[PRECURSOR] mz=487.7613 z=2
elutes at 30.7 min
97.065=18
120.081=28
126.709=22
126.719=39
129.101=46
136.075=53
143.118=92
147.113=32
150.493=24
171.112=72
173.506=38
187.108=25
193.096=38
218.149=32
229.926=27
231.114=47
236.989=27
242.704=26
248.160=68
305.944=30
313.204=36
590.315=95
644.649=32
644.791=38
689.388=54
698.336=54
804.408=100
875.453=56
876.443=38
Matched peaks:
m/z 129.101: y1-H2O
m/z 143.118: a2
m/z 147.113: y1
m/z 171.112: b2
m/z 187.108: internal VS
m/z 218.149: y2
m/z 590.315: y6
m/z 689.388: y7
m/z 804.408: y8
m/z 875.453: y9
Top hit: VADVSGDIAK
Certainty: 0.99
Mods: none; Calculated mass: 973.5080 Da; Share of listed intensity explained: 47%; Bond coverage: 6 of 9; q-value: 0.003; Protein match: Staphylococcal nuclease domain-containing protein 1 (MEDL_57875, A0A8S3UID9); Location: 453-462

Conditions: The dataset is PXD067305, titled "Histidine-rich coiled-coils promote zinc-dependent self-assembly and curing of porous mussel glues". The specimen is from Mytilus edulis. The study examines a histidine-rich mussel foot protein (mefp-12) and its role in zinc-dependent assembly and curing of mussel adhesive plaques. Gel bands of mussel glue proteins were analysed by proteomics to identify proteins. Proteins were cut into peptides with trypsin. Spectra from Orbitrap Fusion.